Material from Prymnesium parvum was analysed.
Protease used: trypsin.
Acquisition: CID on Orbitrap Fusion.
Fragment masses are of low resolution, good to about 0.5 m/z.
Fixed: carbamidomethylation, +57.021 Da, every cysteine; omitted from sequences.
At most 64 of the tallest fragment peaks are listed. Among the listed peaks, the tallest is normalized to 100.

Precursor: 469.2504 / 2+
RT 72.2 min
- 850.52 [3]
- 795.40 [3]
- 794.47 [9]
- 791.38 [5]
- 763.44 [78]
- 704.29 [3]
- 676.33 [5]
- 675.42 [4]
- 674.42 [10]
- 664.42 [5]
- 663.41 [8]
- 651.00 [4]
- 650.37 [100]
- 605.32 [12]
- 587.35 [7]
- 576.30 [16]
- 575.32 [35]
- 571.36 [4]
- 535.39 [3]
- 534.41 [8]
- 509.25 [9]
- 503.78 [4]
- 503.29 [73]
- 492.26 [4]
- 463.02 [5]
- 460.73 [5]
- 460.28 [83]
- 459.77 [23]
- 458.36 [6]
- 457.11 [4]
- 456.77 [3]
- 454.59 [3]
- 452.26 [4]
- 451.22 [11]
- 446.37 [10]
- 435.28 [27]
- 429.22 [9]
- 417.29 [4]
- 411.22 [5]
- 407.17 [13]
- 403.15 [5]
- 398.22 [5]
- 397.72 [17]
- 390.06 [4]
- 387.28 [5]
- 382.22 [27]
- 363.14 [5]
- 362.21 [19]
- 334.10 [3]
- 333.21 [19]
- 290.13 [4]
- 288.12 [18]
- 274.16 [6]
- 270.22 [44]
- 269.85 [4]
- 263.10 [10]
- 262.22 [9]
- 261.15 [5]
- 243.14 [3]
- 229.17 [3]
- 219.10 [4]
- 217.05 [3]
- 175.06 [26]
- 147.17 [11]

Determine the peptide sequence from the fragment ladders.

In neutral form, the 2+ precursor at m/z 469.2504 has a mass of 936.486 Da.

Here is the y series, read from the C-terminus and starting from water plus a proton (19.018):
y1 147.17: +128.15 = K/Q
y2 262.22: +115.05 = D
y3 333.21: +70.99 = A
y4 446.37: +113.16 = L/I
y5 503.29: +56.92 = G
y6 650.37: +147.08 = F
y7 763.44: +113.07 = L/I
y8 850.52: +87.08 = S
The whole peptide (MH+) lies 86.97 above the last y ion, matching S

For the b series, read from the N-terminus and start from a proton (1.007):
b2 175.06: +174.05 = a gap consistent with S + S
b3 288.12: +113.06 = L/I
b4 435.28: +147.16 = F
b5 492.26: +56.98 = G
b6 605.32: +113.06 = L/I
b7 676.33: +71.01 = A
b8 791.38: +115.05 = D
Spacing between the final b ion and MH+ minus water: 128.10 = K/Q

Matched to SSLFGIADK, 936.492 Da calc. The masses do not tell L from I or K from Q, so that choice is not read from the ladders.

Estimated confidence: 0.99
Interpreted peaks: y1 (147.17), b2 (175.06), y2 (262.22), b3-H2O (270.22), b3 (288.12), y3 (333.21), y7^2 (382.22), y4-NH3 (429.22), b4 (435.28), y4 (446.37), precursor-H2O^2 (460.28), b5 (492.26), y5 (503.29), b6-H2O (587.35), b6 (605.32), y6 (650.37), b7 (676.33), y7 (763.44), b8 (791.38), y8 (850.52)